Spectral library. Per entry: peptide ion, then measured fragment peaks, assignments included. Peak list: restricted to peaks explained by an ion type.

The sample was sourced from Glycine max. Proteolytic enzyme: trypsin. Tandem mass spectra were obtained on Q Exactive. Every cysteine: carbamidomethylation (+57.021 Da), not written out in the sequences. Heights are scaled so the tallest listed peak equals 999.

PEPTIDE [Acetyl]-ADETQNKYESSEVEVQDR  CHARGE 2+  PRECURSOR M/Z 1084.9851
175.1193	448	y1
229.0818	213	b2
245.0772	346	int DE
290.1481	54	y2
328.1142	99	int DET-H2O
344.1578	48	int TQN
346.1256	57	int DET
358.1247	253	b3
418.2036	172	y3
441.1625	216	b4-H2O
459.1733	204	b4
517.2731	290	y4
569.2147	77	b5-H2O
646.3135	165	y5
745.3830	239	y6
961.4619	176	y8
975.4045	197	b8-NH3
1048.4929	359	y9
1159.5247	84	y10-H2O
1177.5361	634	y10
1340.5927	999	y11
1468.7087	197	y12
1582.7430	75	y13
Conf.: 0.99